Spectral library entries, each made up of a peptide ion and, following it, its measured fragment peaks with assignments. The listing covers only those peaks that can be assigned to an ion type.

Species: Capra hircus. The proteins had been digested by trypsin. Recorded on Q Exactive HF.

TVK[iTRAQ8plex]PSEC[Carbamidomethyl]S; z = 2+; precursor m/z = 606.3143
102.0549/15 "immonium E"
106.0500/11 "y1+"
133.0431/69 "immonium C(cam)"
173.1286/62 "a2+"
201.1245/8 "b2+"
248.0703/28 "y2-H2O+"
266.0808/100 "y2+"
296.1245/67 "internal PSE-H2O"
305.2101/34 "tag ion"
314.1352/59 "internal PSE"
365.7408/24 "b4++"
377.1127/26 "y3-H2O+"
395.1228/11 "y3+"
474.1675/29 "internal PSEC[Carbamidomethyl]"
561.1990/9 "y5-H2O+"
579.2084/62 "y5+"
615.4099/14 "b3-H2O+"
633.4217/64 "b3+"
ID confidence: 0.99

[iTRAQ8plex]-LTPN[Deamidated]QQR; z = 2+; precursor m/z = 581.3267
112.0869/9 "immonium R-NH3"
158.0929/10 "y1-NH3+"
175.1189/54 "y1+"
286.1515/7 "y2-NH3+"
322.1635/7 "y5++"
341.1446/7 "internal PN[Deamidated]Q"
413.2262/10 "y3-H2O+"
414.2092/9 "y3-NH3+"
418.2935/33 "b1+"
431.2366/100 "y3+"
501.3305/9 "b2-H2O+"
519.3396/12 "b2+"
529.2375/6 "y4-NH3+"
546.2633/29 "y4+"
626.2880/10 "y5-NH3+"
643.3160/28 "y5+"
731.4211/7 "b4+"
744.3641/6 "y6+"
ID confidence: 0.99